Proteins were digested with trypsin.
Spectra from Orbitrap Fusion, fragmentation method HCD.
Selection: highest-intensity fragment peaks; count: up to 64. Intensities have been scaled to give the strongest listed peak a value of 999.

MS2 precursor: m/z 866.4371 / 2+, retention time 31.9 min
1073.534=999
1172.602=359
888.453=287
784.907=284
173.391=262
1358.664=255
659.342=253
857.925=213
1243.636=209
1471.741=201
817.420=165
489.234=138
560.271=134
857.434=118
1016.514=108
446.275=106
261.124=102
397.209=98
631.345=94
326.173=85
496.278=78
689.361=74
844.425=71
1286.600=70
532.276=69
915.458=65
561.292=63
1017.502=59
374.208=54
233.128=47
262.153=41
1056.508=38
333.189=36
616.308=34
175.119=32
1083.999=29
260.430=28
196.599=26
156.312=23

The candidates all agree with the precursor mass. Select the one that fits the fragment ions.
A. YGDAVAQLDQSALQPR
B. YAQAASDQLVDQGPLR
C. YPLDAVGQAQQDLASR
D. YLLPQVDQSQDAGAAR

C, YPLDAVGQAQQDLASR. Matched b and y ions by option: 2 for A, 2 for B, 23 for C and 6 for D.

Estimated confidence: 0.99
Peak assignments: 175.119 is y1+; 233.128 is a2+; 261.124 is b2+; 262.153 is y2+; 326.173 is int(PLD); 333.189 is y3+; 374.208 is b3+; 397.209 is int(PLDA); 446.275 is y4+; 489.234 is b4+; 496.278 is int(PLDAV); 532.276 is a5+; 560.271 is b5+; 561.292 is y5+; 631.345 is a6+; 659.342 is b6+; 689.361 is y6+; 784.907 is y15++; 817.420 is y7+; 844.425 is b8+; 857.434 is p-H2O++; 857.925 is p-NH3++; 888.453 is y8+; 915.458 is b9+; 1016.514 is y9+; 1056.508 is y10-NH3+; 1073.534 is y10+; 1172.602 is y11+; 1243.636 is y12+; 1286.600 is b12+; 1358.664 is y13+; 1471.741 is y14+